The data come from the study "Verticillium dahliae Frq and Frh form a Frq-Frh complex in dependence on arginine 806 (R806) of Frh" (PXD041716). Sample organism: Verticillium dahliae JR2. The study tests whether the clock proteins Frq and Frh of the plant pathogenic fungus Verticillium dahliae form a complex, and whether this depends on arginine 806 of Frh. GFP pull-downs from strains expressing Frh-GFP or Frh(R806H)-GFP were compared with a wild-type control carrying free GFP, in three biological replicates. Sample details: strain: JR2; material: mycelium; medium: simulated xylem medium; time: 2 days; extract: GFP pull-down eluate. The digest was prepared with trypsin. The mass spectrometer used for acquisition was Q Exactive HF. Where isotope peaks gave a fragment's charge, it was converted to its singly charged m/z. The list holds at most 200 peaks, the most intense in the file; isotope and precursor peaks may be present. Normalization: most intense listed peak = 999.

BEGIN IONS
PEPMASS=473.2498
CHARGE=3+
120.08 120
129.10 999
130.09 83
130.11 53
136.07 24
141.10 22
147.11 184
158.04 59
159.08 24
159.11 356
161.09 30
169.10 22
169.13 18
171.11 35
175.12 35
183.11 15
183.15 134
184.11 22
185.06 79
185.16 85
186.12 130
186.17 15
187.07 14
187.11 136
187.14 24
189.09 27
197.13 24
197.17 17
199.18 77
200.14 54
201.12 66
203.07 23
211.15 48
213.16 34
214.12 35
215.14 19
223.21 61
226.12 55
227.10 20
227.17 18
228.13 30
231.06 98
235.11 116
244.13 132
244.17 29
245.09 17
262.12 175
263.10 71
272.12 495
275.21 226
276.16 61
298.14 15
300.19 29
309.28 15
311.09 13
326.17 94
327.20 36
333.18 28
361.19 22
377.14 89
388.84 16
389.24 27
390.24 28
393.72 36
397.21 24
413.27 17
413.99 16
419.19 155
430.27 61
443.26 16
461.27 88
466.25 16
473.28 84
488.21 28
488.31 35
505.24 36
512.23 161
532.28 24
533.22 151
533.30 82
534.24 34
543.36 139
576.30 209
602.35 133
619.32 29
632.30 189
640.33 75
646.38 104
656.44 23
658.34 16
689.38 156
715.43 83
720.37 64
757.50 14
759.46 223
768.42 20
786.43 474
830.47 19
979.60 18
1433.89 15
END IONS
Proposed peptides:
  (+57.02)-VDFNVPLDADKK: 0.70
  anything else: 0.30
Neutral mass: 1416.728 Da
Annotation: 120.08 (immonium F), 129.10 (a1+), 130.09 (y1-NH3+), 130.11 (a1+ M+1), 147.11 (y1+), 159.08 (int DA-CO), 169.13 (int VP-CO), 183.15 (int PL-CO), 186.12 (int NV-CO), 187.07 (int DA), 187.11 (y3-NH3++), 197.13 (int VP), 211.15 (int PL), 214.12 (int NV), 235.11 (int DF-CO), 244.13 (a2+), 262.12 (int FN), 263.10 (int DF), 272.12 (b2+), 275.21 (y2+), 326.17 (int PLD), 377.14 (int DFN), 390.24 (y3+), 393.72 (y7++), 397.21 (int PLDA), 419.19 (b3+), 443.26 (y8++), 461.27 (y4+), 512.23 (int PLDAD), 576.30 (y5+), 632.30 (b5+), 640.33 (int PLDADK), 689.38 (y6+), 768.42 (y7-H2O+), 786.43 (y7+)